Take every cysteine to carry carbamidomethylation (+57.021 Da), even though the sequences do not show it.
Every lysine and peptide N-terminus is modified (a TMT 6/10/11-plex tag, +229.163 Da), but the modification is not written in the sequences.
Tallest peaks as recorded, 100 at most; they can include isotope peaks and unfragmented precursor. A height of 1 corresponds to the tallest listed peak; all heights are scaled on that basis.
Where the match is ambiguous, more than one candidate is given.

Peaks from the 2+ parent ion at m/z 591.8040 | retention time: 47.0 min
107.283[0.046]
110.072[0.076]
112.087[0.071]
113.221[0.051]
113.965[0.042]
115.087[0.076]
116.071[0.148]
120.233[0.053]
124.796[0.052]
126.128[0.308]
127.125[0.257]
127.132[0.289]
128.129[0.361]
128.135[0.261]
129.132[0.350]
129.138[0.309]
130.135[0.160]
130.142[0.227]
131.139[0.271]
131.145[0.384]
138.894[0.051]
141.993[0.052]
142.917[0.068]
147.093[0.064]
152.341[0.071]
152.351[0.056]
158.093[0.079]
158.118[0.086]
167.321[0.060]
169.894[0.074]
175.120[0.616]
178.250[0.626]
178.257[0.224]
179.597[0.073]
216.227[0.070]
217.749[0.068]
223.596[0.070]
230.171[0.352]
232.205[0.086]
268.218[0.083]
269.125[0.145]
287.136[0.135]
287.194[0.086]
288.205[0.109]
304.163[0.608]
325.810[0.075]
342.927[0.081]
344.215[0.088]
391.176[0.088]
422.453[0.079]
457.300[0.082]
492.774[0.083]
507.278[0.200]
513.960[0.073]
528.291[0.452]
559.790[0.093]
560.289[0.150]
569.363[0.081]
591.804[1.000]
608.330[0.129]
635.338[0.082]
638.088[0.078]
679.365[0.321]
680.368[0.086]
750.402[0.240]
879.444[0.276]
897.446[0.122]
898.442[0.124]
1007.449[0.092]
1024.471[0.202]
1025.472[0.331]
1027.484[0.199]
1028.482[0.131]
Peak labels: 591.80 (precursor^2+), 175.12 (y1), 304.16 (y2), 131.15 (reporter), 128.13 (reporter), 230.17 (whole tag), 129.13 (reporter), 679.37 (b5), 129.14 (reporter), 126.13 (reporter), 127.13 (reporter), 879.44 (b7), 131.14 (reporter), 128.14 (reporter), 127.13 (reporter), 750.40 (b6), 130.14 (reporter), 507.28 (b3), 130.14 (reporter), 287.14 (y2-NH3), 608.33 (b4), 344.22 (b2), 287.19 (b1), 680.37 (b5 13C), 158.09 (y1-NH3), 112.09 (Imm-R-NH3)
Match: GGYTAAEER (prob. 99%)
Chemical formula: C47[13C]4H80N13[15N]O18
Calculated mass: 1181.5880 Da
Error: +4.6 ppm
Matched intensity: 58%
Cleavages seen: 8 of 8
Observed mass: 1181.593 Da

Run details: The sample derives from Desulfitobacterium hafniense DCB-2. The sample: strain: DCB-2; material: cells; extract: OFF-Gel peptide fraction; fraction: 01. The proteins underwent trypsin digestion. MS2 spectra: HCD, acquired on Orbitrap Fusion Lumos.